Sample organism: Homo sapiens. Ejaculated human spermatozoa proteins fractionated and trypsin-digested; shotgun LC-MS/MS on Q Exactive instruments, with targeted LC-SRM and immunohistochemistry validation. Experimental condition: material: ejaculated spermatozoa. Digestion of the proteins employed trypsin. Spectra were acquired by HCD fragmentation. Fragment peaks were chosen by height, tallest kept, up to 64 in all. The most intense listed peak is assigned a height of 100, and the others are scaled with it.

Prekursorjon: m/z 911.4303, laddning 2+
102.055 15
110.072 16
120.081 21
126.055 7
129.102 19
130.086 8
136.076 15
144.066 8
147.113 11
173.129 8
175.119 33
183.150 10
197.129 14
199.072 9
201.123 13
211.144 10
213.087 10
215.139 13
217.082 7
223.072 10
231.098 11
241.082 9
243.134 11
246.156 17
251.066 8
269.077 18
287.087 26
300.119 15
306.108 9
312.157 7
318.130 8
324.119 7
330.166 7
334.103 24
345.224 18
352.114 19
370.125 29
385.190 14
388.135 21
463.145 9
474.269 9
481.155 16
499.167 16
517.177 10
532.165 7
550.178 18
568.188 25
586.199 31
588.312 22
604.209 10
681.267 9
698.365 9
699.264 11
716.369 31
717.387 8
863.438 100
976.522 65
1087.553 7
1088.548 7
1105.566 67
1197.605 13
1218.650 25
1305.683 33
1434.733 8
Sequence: (ac)-EDTESLEIFQNEVAR
Match probability: 99%
Chemical formula: C77H120N20O31 | Calculated monoisotopic mass: 1820.8428 Da | Observed mass: 1820.846 Da
Identified fragments: 175.12 is y1, 246.16 is y2, 345.22 is y3, 474.27 is y4, 588.31 is y5, 716.37 is y6, 863.44 is y7, 976.52 is y8, 1105.57 is y9, 1218.65 is y10, 1305.68 is y11, 1434.73 is y12, 287.09 is b2, 388.14 is b3, 517.18 is b4, 604.21 is b5, 698.37 is y6-H2O, 1087.55 is y9-H2O, 1088.55 is y9-NH3, 269.08 is b2-H2O, 370.13 is b3-H2O, 499.17 is b4-H2O, 586.20 is b5-H2O, 144.07 is a1, 173.13 is SL-CO internal, 199.07 is DT-H2O internal, 201.12 is SL internal, 213.09 is TE-H2O internal, 215.14 is LE-CO internal, 217.08 is DT internal, 231.10 is TE internal, 243.13 is LE internal, 300.12 is TES-H2O internal, 312.16 is ESL-H2O internal, 318.13 is TES internal, 330.17 is ESL internal, 102.06 is imm(E), 120.08 is imm(F)